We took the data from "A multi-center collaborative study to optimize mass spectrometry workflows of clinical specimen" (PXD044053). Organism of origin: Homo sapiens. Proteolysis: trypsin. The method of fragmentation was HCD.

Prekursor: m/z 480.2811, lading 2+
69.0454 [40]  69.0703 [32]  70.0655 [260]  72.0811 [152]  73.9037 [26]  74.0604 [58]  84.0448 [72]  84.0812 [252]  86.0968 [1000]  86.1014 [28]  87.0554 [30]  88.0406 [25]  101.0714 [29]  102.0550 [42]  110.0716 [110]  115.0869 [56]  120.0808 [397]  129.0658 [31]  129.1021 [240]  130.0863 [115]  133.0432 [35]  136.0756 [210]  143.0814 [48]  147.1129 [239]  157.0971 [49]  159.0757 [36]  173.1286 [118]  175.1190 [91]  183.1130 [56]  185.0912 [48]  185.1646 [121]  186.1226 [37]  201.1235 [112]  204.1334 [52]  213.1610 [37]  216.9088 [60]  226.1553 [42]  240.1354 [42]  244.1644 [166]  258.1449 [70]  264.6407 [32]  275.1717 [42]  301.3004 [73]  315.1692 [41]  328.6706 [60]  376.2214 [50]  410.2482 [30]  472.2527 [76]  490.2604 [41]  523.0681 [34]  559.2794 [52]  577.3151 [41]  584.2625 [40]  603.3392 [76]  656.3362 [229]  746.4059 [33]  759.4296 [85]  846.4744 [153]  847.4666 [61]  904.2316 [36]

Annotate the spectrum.
72.0811 imm(V); 74.0604 imm(T); 84.0448 imm(Q-NH3); 84.0812 imm(K-NH3); 86.0968 imm(L/I); 87.0554 imm(N); 101.0714 imm(Q); 129.1021 y1-H2O+; 130.0863 y1-NH3+; 147.1129 y1+; 173.1286 a2+; 183.1130 b2-H2O+; 201.1235 b2+; 240.1354 b3-H2O+; 258.1449 b3+; 275.1717 y2+; 376.2214 y3+; 603.3392 y5+; 759.4296 y7+; 846.4744 y8+

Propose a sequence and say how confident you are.
ISGVNLTQK 98%

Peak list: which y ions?
y1, y2, y3, y5, y7 and y8.

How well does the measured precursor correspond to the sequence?
The calculated m/z is 480.2796, so the error is +3.0 ppm.